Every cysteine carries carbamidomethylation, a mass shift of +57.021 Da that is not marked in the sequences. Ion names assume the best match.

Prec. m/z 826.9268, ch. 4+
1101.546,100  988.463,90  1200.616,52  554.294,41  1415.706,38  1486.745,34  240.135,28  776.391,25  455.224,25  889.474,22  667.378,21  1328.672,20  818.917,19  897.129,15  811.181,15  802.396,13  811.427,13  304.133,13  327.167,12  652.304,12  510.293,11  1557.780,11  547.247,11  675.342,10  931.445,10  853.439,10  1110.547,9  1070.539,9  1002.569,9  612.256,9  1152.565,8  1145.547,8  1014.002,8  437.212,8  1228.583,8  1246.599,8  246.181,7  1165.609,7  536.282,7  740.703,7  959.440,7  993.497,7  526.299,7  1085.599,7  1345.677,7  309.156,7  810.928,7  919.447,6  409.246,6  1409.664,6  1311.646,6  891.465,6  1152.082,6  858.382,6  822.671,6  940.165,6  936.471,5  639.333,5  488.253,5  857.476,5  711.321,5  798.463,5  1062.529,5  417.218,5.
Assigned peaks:
547.247 y5
675.342 y6 +K
776.391 y7 +T
889.474 y8 +L
1002.569 y9 +I
1165.609 y10 +Y
936.471 y16^2
993.497 y17^2 +N
1110.547 y19^2 +PH
740.703 y19^3
897.129 y24^3
304.133 b3 +GM[Oxidation]V
417.218 b4 +L
488.253 b5 +A
1085.599 b11
1014.002 b19^2
1070.539 b20^2 +L
1152.082 b21^2 +Y
1101.546 y19-H2O^2
1152.565 y20-NH3^2
240.135 b3-CH4SO
810.928 p-CH4SO^4
822.671 p-NH3^4
811.181 p-CH4SO^4 iso1
811.427 p-CH4SO^4 iso2
Leading candidate: GM[Oxidation]VLAKPGTITPHNTFESELYILTKEEGGR [probable, 90%]
Mods: oxidation on M2; Chemical formula: C146H234N38O47S; Theoretical neutral mass: 3303.6809 Da; Matched intensity: 39%; Bonds covered: 14 of 29; Source protein: Elongation factor Tu, chloroplastic (tufA, D1J725); Location: 300-329; Organism: Ectocarpus siliculosus; Measured neutral mass: 3303.678 Da; Residues whose order the peaks leave open: G1-V3, P7-T11, P12-H13, T15-E19, E26-R30

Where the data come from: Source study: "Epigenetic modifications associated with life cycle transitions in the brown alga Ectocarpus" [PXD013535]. The origin of the sample is Ectocarpus siliculosus. Conditions of this sample: strain: Ec32; material: histones from isolated nuclei; extract: acid-extracted histones, SDS-PAGE gel band, protease digest. The proteins were cleaved with trypsin. Fragmentation by HCD; spectra measured on Q Exactive HF-X.